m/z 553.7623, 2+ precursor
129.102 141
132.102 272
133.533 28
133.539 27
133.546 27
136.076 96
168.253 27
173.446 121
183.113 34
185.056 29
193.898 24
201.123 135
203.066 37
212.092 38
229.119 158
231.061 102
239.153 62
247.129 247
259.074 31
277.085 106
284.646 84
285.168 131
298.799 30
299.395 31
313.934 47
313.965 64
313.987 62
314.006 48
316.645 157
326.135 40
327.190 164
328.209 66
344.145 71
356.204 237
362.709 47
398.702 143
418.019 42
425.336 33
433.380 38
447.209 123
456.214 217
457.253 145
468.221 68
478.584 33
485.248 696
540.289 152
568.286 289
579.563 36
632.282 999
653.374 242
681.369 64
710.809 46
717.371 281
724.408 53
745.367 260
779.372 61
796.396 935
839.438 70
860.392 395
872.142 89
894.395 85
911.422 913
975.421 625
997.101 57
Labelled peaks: 132.102 y1; 247.129 y2; 285.168 b2; 356.204 b3; 485.248 b4; 632.282 b5; 316.645 b5++; 745.367 b6; 860.392 b7; 975.421 b8; 229.119 y2-H2O; 344.145 y3-H2O; 468.221 b4-NH3; 568.286 b5-CH4SO; 681.369 b6-CH4SO; 796.396 b7-CH4SO; 911.422 b8-CH4SO; 328.209 a3; 457.253 a4; 717.371 a6; 203.066 internal-DD-CO; 231.061 internal-DD; 259.074 internal-EM(ox)-H2O; 277.085 internal-EM(ox)
Peptide candidates:
- RQAEM(ox)LDDL 99%
Modified residues: oxidation on M5
Formula: C44H75N13O18S
Calculated monoisotopic mass: 1105.5074 Da
Protein: Adenylate kinase 2, mitochondrial (AK2, P54819)
Species: Homo sapiens
Order not shown by the fragments: R1-Q2

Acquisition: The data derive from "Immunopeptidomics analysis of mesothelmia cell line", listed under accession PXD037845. Taxon: Homo sapiens. No protease was added before measurement. The experiment used Orbitrap Fusion as its mass spectrometer.